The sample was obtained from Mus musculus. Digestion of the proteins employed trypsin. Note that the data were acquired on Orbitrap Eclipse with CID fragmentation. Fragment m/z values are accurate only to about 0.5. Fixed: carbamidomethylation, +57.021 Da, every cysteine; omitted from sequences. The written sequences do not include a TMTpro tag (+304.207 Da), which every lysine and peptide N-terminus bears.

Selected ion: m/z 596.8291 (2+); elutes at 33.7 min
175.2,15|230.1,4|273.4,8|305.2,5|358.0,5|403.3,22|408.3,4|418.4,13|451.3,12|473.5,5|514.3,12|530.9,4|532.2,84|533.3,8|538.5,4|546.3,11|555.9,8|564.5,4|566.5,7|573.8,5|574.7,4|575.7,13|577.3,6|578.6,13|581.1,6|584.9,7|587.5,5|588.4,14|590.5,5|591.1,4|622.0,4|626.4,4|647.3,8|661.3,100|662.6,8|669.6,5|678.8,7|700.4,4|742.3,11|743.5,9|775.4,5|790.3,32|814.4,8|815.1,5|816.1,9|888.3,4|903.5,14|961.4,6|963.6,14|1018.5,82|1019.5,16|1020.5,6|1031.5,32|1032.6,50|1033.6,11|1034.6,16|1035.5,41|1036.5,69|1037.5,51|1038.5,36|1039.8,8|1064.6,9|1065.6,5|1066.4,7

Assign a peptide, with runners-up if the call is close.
{"LQDEIDR": "secure, 98%"}

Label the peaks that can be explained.
- y1, 175.2
- y3, 403.3
- y4, 532.2
- y5, 647.3
- y6, 775.4
- b1, 418.4
- b2, 546.3
- b3, 661.3
- b4, 790.3
- b5, 903.5
- b6, 1018.5
- y4-H2O, 514.3
- y4 isotope, 533.3
- b6 isotope, 1019.5

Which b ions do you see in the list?
b1, b2, b3, b4, b5 and b6.

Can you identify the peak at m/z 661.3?
The ion at m/z 661.3 is b3, corresponding to the first 3 residues (LQD), charge 1+.

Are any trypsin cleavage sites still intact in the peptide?
No.